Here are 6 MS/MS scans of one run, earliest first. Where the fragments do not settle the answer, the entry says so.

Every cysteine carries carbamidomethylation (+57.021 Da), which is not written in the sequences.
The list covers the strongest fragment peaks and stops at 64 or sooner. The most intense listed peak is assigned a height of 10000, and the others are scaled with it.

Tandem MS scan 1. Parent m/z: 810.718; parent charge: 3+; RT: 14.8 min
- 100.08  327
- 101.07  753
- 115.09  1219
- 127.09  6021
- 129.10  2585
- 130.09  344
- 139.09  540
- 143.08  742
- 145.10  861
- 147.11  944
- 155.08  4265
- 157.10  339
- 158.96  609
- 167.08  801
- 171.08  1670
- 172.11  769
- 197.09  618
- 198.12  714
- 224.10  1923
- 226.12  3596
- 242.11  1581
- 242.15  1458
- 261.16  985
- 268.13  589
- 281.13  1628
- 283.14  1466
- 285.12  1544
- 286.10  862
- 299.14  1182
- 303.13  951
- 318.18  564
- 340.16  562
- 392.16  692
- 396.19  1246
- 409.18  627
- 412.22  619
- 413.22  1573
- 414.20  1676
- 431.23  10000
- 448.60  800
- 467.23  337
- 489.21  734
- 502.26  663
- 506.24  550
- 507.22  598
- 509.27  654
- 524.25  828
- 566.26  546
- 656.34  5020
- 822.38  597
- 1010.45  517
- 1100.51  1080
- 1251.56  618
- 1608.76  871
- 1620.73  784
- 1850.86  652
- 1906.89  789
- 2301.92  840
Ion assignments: {"147.11": "y1+ +K", "261.16": "y2+ +N", "318.18": "y3+ +G", "431.23": "y4+ +P[Oxidation]", "502.26": "y5+ +A", "656.34": "y7+ +PG", "1100.51": "y12+", "1608.76": "y17+", "1906.89": "y21+", "155.08": "b2+ +GP", "242.11": "b3+ +S", "299.14": "b4+ +G", "396.19": "b5+ +P", "524.25": "b6+ +Q", "822.38": "b10+", "129.10": "y1-H2O+", "130.09": "y1-NH3+", "413.22": "y4-H2O+", "414.20": "y4-NH3+", "224.10": "b3-H2O+", "281.13": "b4-H2O+", "506.24": "b6-H2O+", "507.22": "b6-NH3+", "127.09": "a2+", "143.08": "internal GP[Oxidation]-CO", "171.08": "internal GP[Oxidation]", "198.12": "internal PQ-CO", "226.12": "internal PQ", "268.13": "internal P[Oxidation]GP", "283.14": "internal GPQ", "285.12": "internal P[Oxidation]GN", "340.16": "internal GPQG", "467.23": "internal PSGPQ", "509.27": "internal P[Oxidation]P[Oxidation]GPK", "101.07": "immonium Q"}
What it could be:
- GPSGPQGPSGP[Oxidation]P[Oxidation]GPKGNSGEPGAP[Oxidation]GNK, 0.35
- GPSGPQGPSGPP[Oxidation]GP[Oxidation]KGNSGEPGAP[Oxidation]GNK, 0.35
The doubt is over which residue is modified.

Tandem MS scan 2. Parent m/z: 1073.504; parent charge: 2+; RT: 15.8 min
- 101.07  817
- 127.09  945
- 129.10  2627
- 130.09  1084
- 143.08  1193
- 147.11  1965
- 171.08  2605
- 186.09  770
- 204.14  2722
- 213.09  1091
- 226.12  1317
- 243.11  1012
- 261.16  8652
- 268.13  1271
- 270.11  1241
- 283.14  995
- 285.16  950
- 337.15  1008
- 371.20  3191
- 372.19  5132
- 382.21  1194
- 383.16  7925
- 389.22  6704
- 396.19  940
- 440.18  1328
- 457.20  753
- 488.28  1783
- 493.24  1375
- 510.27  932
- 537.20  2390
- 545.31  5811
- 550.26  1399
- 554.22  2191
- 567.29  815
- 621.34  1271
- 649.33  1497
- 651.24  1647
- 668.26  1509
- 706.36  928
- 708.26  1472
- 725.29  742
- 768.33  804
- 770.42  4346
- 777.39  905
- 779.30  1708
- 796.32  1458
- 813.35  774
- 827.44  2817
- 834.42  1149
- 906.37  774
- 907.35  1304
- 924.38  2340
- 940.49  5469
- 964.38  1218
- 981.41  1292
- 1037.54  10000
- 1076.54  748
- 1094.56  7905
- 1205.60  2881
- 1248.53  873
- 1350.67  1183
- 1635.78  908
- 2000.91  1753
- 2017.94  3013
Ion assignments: {"147.11": "y1+ +K", "204.14": "y2+ +G", "261.16": "y3+ +G", "389.22": "y4+ +Q", "488.28": "y5+ +V", "545.31": "y6+ +G", "770.42": "y8+ +PQ", "827.44": "y9+ +G", "940.49": "y10+ +P[Oxidation]", "1037.54": "y11+ +P", "1094.56": "y12+ +G", "1350.67": "y15+ +GAQ", "1635.78": "y18+ +GNN", "2017.94": "y22+", "226.12": "b3+ +GAP", "283.14": "b4+ +G", "396.19": "b5+ +P[Oxidation]", "796.32": "b9+", "924.38": "b11+ +GA", "129.10": "y1-H2O+", "130.09": "y1-NH3+", "371.20": "y4-H2O+", "372.19": "y4-NH3+", "1205.60": "y13-NH3+", "2000.91": "y22-NH3+", "779.30": "b9-NH3+", "906.37": "b11-H2O+", "907.35": "b11-NH3+", "101.07": "a2+", "768.33": "a9+", "143.08": "internal GP[Oxidation]-CO", "171.08": "internal GP[Oxidation]", "186.09": "internal QG", "243.11": "internal NGA", "268.13": "internal PGP[Oxidation]", "285.16": "internal QGV", "382.21": "internal PQGV", "383.16": "internal PGP[Oxidation]D", "440.18": "internal PGP[Oxidation]DG", "493.24": "internal PP[Oxidation]GPQ", "510.27": "internal PQGVQ", "550.26": "internal PP[Oxidation]GPQG", "554.22": "internal PGP[Oxidation]DGN", "567.29": "internal PQGVQG"}
What it could be:
- GAPGP[Oxidation]DGNNGAQGPP[Oxidation]GPQGVQGGK, 0.50
- GAP[Oxidation]GPDGNNGAQGPP[Oxidation]GPQGVQGGK, 0.25
The doubt is over which residue is modified.

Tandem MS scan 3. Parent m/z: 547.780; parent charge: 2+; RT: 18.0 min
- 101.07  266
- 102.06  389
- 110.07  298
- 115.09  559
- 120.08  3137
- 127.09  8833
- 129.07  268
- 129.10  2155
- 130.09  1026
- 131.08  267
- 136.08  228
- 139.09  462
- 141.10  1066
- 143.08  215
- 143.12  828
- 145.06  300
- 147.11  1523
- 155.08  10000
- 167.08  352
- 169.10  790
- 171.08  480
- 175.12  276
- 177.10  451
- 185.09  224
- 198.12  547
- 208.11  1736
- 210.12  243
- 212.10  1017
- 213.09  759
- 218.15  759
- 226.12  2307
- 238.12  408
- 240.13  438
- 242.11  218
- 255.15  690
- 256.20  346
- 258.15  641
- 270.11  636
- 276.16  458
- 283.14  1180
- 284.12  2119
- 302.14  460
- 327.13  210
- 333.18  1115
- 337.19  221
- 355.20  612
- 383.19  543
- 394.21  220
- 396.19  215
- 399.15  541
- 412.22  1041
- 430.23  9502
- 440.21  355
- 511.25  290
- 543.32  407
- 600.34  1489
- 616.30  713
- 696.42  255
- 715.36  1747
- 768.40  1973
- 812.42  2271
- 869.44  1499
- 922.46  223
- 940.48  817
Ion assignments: {"147.11": "y1+ +K", "276.16": "y2+ +E", "333.18": "y3+ +G", "430.23": "y4+ +P", "543.32": "y5+ +L", "600.34": "y6+ +G", "715.36": "y7+ +N[Deamidated]", "812.42": "y8+ +P", "869.44": "y9+ +G", "940.48": "y10+ +A", "155.08": "b2+ +GP", "226.12": "b3+ +A", "283.14": "b4+ +G", "129.10": "y1-H2O+", "130.09": "y1-NH3+", "258.15": "y2-H2O+", "412.22": "y4-H2O+", "922.46": "y10-H2O+", "208.11": "b3-H2O+", "127.09": "a2+", "198.12": "a3+", "255.15": "a4+", "101.07": "internal AG-CO", "129.07": "internal AG", "141.10": "internal PA-CO", "169.10": "internal PA", "185.09": "internal PN[Deamidated]-CO", "213.09": "internal PN[Deamidated]", "270.11": "internal GPN[Deamidated]", "284.12": "internal PGE", "327.13": "internal GPN[Deamidated]G", "383.19": "internal PN[Deamidated]GL", "102.06": "immonium E"}
What it could be:
- GPAGPN[Deamidated]GLPGEK, 0.99
Elemental formula: C47H75N13O17

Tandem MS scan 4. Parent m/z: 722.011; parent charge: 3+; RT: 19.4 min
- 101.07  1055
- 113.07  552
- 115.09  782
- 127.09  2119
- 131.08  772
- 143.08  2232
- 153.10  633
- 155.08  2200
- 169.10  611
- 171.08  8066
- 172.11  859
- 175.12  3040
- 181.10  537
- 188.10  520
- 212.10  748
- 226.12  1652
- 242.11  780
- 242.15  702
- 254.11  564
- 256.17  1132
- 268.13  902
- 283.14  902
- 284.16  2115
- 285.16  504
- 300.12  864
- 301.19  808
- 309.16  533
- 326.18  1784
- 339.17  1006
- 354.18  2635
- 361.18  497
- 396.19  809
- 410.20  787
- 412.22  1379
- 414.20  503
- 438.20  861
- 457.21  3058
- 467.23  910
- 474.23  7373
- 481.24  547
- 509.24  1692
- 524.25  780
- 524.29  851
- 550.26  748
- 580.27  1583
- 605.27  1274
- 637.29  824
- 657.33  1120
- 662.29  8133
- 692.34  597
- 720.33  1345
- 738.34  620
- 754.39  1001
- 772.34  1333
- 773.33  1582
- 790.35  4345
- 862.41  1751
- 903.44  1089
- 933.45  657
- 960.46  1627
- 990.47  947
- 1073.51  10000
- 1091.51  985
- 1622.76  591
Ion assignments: {"175.12": "y1+ +R", "361.18": "y3+ +GE", "181.10": "y3++", "474.23": "y4+ +P[Oxidation]", "605.27": "y5+ +M", "662.29": "y6+ +G", "790.35": "y7+ +Q", "903.44": "y8+ +L", "960.46": "y9+ +G", "1073.51": "y10+ +P[Oxidation]", "155.08": "b2+ +GP", "226.12": "b3+ +A", "283.14": "b4+ +G", "354.18": "b5+ +A", "467.23": "b6+ +P[Oxidation]", "524.25": "b7+ +G", "862.41": "b11+", "933.45": "b12+ +A", "990.47": "b13+ +G", "1091.51": "b14+ +T", "457.21": "y4-NH3+", "773.33": "y7-NH3+", "1622.76": "y17-H2O+", "127.09": "a2+", "326.18": "a5+", "115.09": "internal AA-CO", "143.08": "internal AA", "169.10": "internal PA", "171.08": "internal P[Oxidation]G", "242.11": "internal GAP[Oxidation]", "242.15": "internal LQ", "268.13": "internal P[Oxidation]GP", "284.16": "internal P[Oxidation]GL", "300.12": "internal P[Oxidation]GE", "339.17": "internal AP[Oxidation]GP", "410.20": "internal PAGAP[Oxidation]", "412.22": "internal P[Oxidation]GLQ", "438.20": "internal P[Oxidation]GPP[Oxidation]G", "509.24": "internal P[Oxidation]GPP[Oxidation]GA", "101.07": "immonium Q"}
What it could be:
- GPAGAP[Oxidation]GPP[Oxidation]GAAGTP[Oxidation]GLQGMP[Oxidation]GER, 0.55
- GPAGAP[Oxidation]GP[Oxidation]PGAAGTP[Oxidation]GLQGMP[Oxidation]GER, 0.20
The doubt is over which residue is modified.

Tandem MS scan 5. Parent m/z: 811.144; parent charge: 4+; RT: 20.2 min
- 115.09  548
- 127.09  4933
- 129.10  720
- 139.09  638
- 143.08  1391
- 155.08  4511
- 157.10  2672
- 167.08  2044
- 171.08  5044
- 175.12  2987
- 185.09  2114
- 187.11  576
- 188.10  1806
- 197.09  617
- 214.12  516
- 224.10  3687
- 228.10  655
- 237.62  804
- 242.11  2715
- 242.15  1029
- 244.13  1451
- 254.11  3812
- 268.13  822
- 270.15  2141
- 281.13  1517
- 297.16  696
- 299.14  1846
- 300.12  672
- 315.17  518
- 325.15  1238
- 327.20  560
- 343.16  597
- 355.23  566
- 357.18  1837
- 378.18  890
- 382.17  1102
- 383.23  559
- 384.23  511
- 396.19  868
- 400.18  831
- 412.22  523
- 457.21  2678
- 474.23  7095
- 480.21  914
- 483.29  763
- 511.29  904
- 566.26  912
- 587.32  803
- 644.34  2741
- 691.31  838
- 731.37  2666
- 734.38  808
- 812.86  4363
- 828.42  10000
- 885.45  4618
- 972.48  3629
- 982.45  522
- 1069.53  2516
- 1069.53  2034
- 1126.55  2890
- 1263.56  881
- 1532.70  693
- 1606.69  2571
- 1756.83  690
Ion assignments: {"175.12": "y1+ +R", "474.23": "y4+ +P[Oxidation]GE", "237.62": "y4++", "587.32": "y5+ +L", "644.34": "y6+ +G", "731.37": "y7+ +S", "828.42": "y8+ +P", "885.45": "y9+ +G", "972.48": "y10+ +S", "1069.53": "y11+ +P", "1126.55": "y12+ +G", "155.08": "b2+ +GP", "242.11": "b3+ +S", "299.14": "b4+ +G", "396.19": "b5+ +P", "566.26": "b7+ +P[Oxidation]G", "1263.56": "b14+", "1532.70": "b17+ +P[Oxidation]GV", "457.21": "y4-NH3+", "224.10": "b3-H2O+", "281.13": "b4-H2O+", "378.18": "b5-H2O+", "1756.83": "b20-NH3+", "127.09": "a2+", "214.12": "a3+", "129.10": "internal GV-CO", "143.08": "internal P[Oxidation]G-CO", "157.10": "internal GV", "167.08": "internal PS-H2O", "171.08": "internal P[Oxidation]G", "185.09": "internal PS", "242.15": "internal LGA", "268.13": "internal GPP[Oxidation]", "270.15": "internal P[Oxidation]GV", "297.16": "internal KGE-H2O", "300.12": "internal GEP[Oxidation]", "315.17": "internal KGE", "325.15": "internal GPP[Oxidation]G", "327.20": "internal GVLG", "343.16": "internal AP[Oxidation]GT", "383.23": "internal P[Oxidation]GVL", "400.18": "internal P[Oxidation]GTAG", "480.21": "internal PP[Oxidation]GPD", "511.29": "internal P[Oxidation]GVLGA"}
What it could be:
- GPSGPP[Oxidation]GPDGNKGEP[Oxidation]GVLGAP[Oxidation]GTAGPSGPSGLP[Oxidation]GER, 0.40

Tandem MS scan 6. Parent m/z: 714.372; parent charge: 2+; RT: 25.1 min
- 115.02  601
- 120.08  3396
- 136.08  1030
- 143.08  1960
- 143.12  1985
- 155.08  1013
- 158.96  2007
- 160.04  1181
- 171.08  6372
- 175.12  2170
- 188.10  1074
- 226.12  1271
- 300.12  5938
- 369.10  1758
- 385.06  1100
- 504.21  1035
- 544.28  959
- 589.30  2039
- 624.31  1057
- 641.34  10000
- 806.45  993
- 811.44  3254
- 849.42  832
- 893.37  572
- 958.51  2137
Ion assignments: {"175.12": "y1+ +R", "641.34": "y7+", "811.44": "y9+ +GL", "958.51": "y10+ +F", "544.28": "y11++ +E", "624.31": "y7-NH3+", "143.12": "a2+", "143.08": "internal P[Oxidation]G-CO", "155.08": "internal GP", "171.08": "internal P[Oxidation]G", "226.12": "internal GPA", "300.12": "internal P[Oxidation]GE", "504.21": "internal P[Oxidation]GEFG", "120.08": "immonium F"}
What it could be:
- GLP[Oxidation]GEFGLP[Oxidation]GPAGAR, 0.25
- GLP[Oxidation]GEFGLPGP[Oxidation]AGAR, 0.10
The doubt is over which residue is modified.

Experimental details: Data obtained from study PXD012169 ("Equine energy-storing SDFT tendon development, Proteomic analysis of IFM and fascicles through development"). Sample: Equus caballus. Cleavage enzyme: trypsin. Recorded on Q Exactive.